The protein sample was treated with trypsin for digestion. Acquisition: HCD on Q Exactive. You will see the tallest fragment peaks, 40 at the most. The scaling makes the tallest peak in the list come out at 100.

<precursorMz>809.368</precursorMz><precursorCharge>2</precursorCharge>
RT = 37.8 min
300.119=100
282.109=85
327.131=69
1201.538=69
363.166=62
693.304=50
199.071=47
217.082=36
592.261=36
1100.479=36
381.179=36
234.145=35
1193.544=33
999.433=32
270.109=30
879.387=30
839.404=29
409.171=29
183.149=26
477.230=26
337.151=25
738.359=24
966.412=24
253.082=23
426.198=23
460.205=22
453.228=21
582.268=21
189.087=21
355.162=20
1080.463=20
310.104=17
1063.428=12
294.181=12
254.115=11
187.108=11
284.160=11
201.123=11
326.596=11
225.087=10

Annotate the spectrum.
189.087 a2, 199.071 b2-H2O, 217.082 b2, 300.119 b3-H2O, 453.228 y3, 582.268 y4, 592.261 y10-H2O(2+), 738.359 y6, 839.404 y7, 999.433 y8, 1100.479 y9, 1201.538 y10

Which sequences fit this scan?
DTTVTTC[Carbamidomethyl]TGVEMFR (prob. 99%)

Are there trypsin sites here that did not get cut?
Zero.

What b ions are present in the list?
b2.

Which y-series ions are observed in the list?
y3, y4, y6, y7, y8, y9 and y10.